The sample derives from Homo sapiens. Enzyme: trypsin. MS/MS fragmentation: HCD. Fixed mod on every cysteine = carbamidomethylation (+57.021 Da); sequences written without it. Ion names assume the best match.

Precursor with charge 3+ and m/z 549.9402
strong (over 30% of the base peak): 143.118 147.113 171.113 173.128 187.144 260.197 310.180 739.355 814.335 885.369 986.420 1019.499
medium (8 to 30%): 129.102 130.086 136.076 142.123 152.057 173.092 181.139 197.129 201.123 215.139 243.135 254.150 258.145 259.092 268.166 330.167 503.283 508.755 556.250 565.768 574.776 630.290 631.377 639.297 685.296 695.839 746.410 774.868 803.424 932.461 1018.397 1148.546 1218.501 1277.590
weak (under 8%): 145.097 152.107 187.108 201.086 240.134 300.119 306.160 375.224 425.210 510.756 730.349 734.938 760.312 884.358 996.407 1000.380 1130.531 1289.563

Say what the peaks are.
mz,ion
147.11,y1+
260.20,y2+
375.22,y3+
503.28,y4+
631.38,y5+
746.41,y6+
803.42,y7+
932.46,y8+
1019.50,y9+
1148.55,y10+
574.78,y10++
1277.59,y11+
639.30,y11++
695.84,y12++
739.36,y13++
774.87,y14++
171.11,b2+
258.15,b3+
129.10,y1-H2O+
130.09,y1-NH3+
1130.53,y10-H2O+
565.77,y10-H2O++
630.29,y11-H2O++
730.35,y13-H2O++
240.13,b3-H2O+
143.12,a2+
173.13,internal SL-CO
201.12,internal SL
215.14,internal LE-CO
243.14,internal LE
259.09,internal EE
330.17,internal SLE

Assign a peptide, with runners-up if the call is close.
VASLEESEGN(deam)KQDLK (confident, 99%)